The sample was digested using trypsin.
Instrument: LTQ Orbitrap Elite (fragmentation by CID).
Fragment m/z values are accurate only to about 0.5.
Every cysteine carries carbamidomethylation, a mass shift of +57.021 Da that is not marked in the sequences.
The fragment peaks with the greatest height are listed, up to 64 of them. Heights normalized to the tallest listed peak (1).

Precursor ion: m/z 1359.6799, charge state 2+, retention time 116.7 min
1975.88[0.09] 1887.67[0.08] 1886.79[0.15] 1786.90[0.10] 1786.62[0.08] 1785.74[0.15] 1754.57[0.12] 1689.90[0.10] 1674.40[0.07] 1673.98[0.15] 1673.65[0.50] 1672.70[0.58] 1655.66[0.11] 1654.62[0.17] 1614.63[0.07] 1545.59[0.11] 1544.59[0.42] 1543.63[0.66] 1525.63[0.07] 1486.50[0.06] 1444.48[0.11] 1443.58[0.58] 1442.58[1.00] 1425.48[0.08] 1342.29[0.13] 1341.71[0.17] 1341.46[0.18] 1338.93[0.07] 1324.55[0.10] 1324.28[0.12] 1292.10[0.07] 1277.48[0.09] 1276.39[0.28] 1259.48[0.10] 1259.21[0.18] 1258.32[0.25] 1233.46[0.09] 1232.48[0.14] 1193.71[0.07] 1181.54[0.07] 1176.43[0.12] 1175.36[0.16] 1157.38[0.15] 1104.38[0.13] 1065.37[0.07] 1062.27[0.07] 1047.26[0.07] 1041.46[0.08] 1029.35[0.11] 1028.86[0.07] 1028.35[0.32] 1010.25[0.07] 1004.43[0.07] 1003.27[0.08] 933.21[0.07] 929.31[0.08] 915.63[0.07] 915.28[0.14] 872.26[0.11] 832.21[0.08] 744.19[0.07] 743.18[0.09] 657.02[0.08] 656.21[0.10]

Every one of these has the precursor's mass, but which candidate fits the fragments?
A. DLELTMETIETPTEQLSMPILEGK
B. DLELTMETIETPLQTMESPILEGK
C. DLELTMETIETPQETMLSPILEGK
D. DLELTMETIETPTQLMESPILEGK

It is B, DLELTMETIETPLQTMESPILEGK.

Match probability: 99%
Fragment assignments: {"y_6": 656.21, "y_7": 743.18, "b_7": 832.21, "y_8": 872.26, "b_8-H2O": 915.28, "b_8": 933.21, "y_9": 1003.27, "b_9-H2O": 1028.35, "y_10": 1104.38, "b_10-H2O": 1157.38, "b_10": 1175.36, "b_10 isotope": 1176.43, "y_11": 1232.48, "y_11 isotope": 1233.46, "b_11-H2O": 1258.32, "b_11-H2O isotope": 1259.21, "b_11": 1276.39, "b_11 isotope": 1277.48, "y_13-NH3": 1425.48, "y_13": 1442.58, "y_13 isotope": 1443.58, "b_13": 1486.50, "y_14-H2O": 1525.63, "y_14": 1543.63, "y_14 isotope": 1544.59, "b_14": 1614.63, "y_15-H2O": 1654.62, "y_15": 1672.70, "y_15 isotope": 1673.65, "y_16": 1785.74, "y_16 isotope": 1786.62, "y_17": 1886.79, "y_17 isotope": 1887.67, "b_17": 1975.88}